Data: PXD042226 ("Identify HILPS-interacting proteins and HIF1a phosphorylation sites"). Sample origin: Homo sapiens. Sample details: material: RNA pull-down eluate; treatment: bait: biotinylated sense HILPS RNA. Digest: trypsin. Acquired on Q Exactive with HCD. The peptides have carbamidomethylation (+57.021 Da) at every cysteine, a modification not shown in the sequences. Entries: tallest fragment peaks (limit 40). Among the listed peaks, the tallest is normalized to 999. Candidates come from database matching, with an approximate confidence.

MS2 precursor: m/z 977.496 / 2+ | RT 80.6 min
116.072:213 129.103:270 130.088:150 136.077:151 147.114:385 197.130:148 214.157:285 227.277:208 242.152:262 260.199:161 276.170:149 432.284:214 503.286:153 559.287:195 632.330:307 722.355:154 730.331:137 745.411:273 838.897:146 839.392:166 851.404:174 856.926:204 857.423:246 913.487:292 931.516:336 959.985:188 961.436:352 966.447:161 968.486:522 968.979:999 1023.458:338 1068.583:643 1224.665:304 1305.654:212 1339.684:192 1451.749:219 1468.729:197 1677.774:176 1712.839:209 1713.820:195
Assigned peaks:
129.103 y1-H2O
130.088 y1-NH3
147.114 y1
214.157 a2
242.152 b2
260.199 y2
503.286 y4
632.330 y5
730.331 b6
745.411 y6
838.897 b15-H2O(2+)
839.392 b15-NH3(2+)
856.926 y15(2+)
857.423 y15(2+) 13C
931.516 y8
968.486 p-H2O(2+)
968.979 p-NH3(2+)
1068.583 y9
1224.665 y11
1305.654 b12-NH3
1339.684 y12
1468.729 y13
1677.774 b15-NH3
1712.839 y15
Likeliest peptide: QLTE(+14.02)EDGVHSVIEENIK [medium]; alternatively QLTEE(+14.02)DGVHSVIEENIK [very low]
These differ only in where the modification sits.
Source protein: Acetyl-CoA carboxylase 1 (ACACA, Q13085); Protein's organism: Homo sapiens; Neutral mass: 1952.977 Da